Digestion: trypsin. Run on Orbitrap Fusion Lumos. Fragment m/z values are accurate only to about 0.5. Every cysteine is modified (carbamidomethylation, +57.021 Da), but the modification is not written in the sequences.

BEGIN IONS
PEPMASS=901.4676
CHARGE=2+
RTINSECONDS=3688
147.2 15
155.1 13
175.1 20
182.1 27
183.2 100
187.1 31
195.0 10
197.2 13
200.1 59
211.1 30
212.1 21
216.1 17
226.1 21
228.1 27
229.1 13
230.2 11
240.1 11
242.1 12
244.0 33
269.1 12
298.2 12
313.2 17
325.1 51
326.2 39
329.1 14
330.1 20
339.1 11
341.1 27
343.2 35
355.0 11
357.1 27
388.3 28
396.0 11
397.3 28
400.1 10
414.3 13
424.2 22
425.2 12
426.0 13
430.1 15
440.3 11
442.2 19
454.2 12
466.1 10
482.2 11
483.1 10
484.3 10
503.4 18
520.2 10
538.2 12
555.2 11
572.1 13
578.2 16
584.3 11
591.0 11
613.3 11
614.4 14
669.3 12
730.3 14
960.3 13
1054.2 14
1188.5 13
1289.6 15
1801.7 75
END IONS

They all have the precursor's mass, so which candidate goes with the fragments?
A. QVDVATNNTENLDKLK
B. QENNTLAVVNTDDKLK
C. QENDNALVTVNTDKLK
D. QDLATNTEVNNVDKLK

A fits best.

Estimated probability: 0.99
Annotation: 147.2 y1, 388.3 y3, 503.4 y4, 1289.6 y11, 228.1 b2, 343.2 b3, 442.2 b4, 614.4 b6, 211.1 b2-NH3, 325.1 b3-H2O, 424.2 b4-H2O, 200.1 a2, 414.3 a4